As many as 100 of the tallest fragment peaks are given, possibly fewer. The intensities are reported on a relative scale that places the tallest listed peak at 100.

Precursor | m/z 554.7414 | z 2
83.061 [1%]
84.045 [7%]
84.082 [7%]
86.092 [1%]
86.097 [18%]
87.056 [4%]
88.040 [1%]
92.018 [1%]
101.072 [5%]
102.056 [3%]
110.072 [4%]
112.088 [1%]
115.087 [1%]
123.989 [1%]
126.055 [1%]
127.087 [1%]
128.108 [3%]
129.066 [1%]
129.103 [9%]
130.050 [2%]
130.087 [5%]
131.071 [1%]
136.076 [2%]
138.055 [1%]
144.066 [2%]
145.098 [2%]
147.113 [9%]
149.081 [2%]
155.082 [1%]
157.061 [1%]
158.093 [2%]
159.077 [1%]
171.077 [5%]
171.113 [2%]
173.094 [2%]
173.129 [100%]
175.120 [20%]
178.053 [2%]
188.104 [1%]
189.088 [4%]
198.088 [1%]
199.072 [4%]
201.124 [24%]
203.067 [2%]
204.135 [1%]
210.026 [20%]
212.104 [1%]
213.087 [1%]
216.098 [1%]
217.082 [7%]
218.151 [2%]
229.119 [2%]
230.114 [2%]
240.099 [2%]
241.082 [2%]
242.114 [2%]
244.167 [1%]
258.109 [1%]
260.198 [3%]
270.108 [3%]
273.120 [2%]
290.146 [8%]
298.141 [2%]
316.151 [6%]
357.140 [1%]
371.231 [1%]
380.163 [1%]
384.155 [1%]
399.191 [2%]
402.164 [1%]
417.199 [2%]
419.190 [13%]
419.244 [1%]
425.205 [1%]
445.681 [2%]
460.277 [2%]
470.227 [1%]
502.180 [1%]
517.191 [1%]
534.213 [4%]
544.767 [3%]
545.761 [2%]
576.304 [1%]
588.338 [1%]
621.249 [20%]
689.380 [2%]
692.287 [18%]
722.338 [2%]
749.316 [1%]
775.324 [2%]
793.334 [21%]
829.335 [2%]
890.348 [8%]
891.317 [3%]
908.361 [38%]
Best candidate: SLDTASDEDR
Probability correct: 0.99
Formula: C42H69N13O22 | Error: +0.2 ppm | Cleavages seen: 8 of 9 | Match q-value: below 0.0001 | From protein: Eukaryotic translation initiation factor 3 subunit B (PRT1, A0A2H3H3N2)
Peaks accounted for:
175.120	y1
290.146	y2
419.190	y3
534.213	y4
621.249	y5
692.287	y6
793.334	y7
908.361	y8
201.124	b2
316.151	b3
417.199	b4
158.093	y1-NH3
273.120	y2-NH3
402.164	y3-NH3
517.191	y4-NH3
775.324	y7-H2O
890.348	y8-H2O
445.681	y8-H2O^2+
298.141	b3-H2O
399.191	b4-H2O
470.227	b5-H2O
173.129	a2
145.098	int TA-CO
155.082	int TA-H2O
159.077	int AS
173.094	int TA
189.088	int DT-CO
199.072	int DT-H2O
203.067	int SD
217.082	int DT
229.119	int LD
84.045	imm. E-H2O
86.097	imm. L/I
88.040	imm. D
102.056	imm. E
112.088	imm. R-NH3

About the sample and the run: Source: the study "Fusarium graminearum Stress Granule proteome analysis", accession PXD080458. Sample: Fusarium graminearum. Experimental condition: extract: stress granule-enriched fraction. Proteolytic enzyme: trypsin. Spectrometer: Q Exactive.